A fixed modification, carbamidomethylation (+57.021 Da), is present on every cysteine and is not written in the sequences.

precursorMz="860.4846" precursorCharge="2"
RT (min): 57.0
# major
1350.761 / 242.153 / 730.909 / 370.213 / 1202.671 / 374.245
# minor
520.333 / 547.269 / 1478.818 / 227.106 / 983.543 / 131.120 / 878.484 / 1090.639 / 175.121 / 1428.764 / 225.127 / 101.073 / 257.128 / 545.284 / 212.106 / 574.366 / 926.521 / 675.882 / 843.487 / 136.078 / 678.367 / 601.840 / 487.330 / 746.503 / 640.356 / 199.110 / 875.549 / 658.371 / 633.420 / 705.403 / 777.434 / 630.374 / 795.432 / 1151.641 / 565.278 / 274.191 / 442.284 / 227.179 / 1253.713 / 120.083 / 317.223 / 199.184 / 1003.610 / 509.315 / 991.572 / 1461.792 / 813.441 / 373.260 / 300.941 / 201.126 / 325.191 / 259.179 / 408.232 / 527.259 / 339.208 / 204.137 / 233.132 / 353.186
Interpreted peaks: 175.121 y1 +R | 274.191 y2 +V | 373.260 y3 +V | 520.333 y4 +F | 633.420 y5 +I | 746.503 y6 +L | 875.549 y7 +E | 1003.610 y8 +Q | 1090.639 y9 +S | 1253.713 y10 +Y | 1350.761 y11 +P | 675.882 y11(2+) | 1478.818 y12 +Q | 242.153 b2 +IQ | 370.213 b3 +Q | 1461.792 y12-NH3 | 730.909 y12-H2O(2+) | 795.432 y13-NH3(2+) | 225.127 b2-NH3 | 353.186 b3-NH3 | 1428.764 b12-H2O | 199.184 internal LI-CO | 227.179 internal LI | 257.128 internal QQ | 101.073 Imm-Q | 120.083 Imm-F | 136.078 Imm-Y
Proposed sequence: IQQPYSQELIFVVR
How sure: very high, 99%
Formula: C80H126N20O22
Calculated mass: 1718.9356 Da
Mass error: +11.1 ppm
Bonds covered: 12 of 13
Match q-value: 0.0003
From protein: Rqc2 homolog RqcH (fbnA, A0A1D2KVW8)
Order taken from the database: I1-Q2

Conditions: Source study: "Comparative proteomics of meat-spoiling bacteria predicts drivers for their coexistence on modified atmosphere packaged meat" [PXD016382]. Enzymatic digestion was performed using trypsin. MS instrument: Q Exactive HF-X | fragmentation: HCD.